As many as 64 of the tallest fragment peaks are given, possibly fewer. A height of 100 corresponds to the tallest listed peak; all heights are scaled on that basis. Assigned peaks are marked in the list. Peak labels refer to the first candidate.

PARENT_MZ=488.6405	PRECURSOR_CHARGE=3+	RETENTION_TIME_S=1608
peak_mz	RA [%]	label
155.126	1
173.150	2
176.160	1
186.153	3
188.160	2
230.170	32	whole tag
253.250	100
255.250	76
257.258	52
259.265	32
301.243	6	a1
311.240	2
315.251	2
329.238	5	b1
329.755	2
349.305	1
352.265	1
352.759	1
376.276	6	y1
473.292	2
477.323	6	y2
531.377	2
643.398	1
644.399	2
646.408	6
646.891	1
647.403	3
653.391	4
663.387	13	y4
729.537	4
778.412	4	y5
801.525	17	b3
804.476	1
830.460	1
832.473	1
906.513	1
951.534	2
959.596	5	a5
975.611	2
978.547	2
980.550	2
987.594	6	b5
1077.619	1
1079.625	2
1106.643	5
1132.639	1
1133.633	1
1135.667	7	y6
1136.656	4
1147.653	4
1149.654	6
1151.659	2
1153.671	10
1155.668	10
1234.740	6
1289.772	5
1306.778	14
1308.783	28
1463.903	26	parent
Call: (+229.16)-VK(+229.16)DGETK(+229.16)
Match probability: 90%
Runners-up: nothing close
Mods: a TMT 6/10/11-plex tag on the N-terminus, a TMT 6/10/11-plex tag on K2 and a TMT 6/10/11-plex tag on K7; Chemical formula: C56[13C]12H117N12[15N]3O19; Theoretical neutral mass: 1462.8964 Da; Precursor mass error: +2.2 ppm; Intensity explained: 25%; Bonds covered: 5 of 6; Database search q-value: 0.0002; Observed mass: 1462.900 Da

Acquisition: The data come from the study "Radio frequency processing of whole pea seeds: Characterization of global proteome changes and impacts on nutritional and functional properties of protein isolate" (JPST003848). The sample material stems from Lathyrus oleraceus subsp. oleraceus. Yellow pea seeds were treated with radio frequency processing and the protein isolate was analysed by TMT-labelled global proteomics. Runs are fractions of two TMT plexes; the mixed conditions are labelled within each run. Recorded for this sample: material: seed protein isolate. Digestion was done with trypsin. The measurements were made on Q Exactive.